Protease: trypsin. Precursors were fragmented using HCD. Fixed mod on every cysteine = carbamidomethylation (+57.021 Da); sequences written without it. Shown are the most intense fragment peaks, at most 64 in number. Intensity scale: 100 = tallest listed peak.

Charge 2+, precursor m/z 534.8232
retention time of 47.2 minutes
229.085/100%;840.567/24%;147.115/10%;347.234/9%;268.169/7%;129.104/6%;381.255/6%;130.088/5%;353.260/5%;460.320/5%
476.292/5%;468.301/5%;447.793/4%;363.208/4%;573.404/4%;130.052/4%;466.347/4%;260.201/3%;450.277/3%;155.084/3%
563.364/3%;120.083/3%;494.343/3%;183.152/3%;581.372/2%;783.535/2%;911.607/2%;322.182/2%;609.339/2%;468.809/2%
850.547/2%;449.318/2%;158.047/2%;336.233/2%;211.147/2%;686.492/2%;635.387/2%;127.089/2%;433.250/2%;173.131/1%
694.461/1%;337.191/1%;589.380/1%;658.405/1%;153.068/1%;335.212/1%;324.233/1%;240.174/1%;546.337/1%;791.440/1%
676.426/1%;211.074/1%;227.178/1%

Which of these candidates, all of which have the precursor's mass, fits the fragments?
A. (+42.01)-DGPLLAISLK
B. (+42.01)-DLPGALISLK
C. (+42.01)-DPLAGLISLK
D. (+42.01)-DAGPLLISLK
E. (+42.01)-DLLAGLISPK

It is D, (+42.01)-DAGPLLISLK.

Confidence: 0.99
Annotation: [(147.115, "y1"), (260.201, "y2"), (347.234, "y3"), (460.320, "y4"), (573.404, "y5"), (686.492, "y6"), (840.567, "y8"), (911.607, "y9"), (158.047, "b1"), (229.085, "b2"), (609.339, "b6"), (129.104, "y1-H2O"), (130.088, "y1-NH3"), (447.793, "y9-NH3²⁺"), (211.074, "b2-H2O"), (791.440, "b8-H2O"), (130.052, "a1"), (127.089, "int(GP-CO)"), (155.084, "int(GP)"), (183.152, "int(PL-CO)"), (211.147, "int(PL)"), (227.178, "int(LL)"), (268.169, "int(GPL)"), (324.233, "int(PLL)"), (381.255, "int(GPLL)")]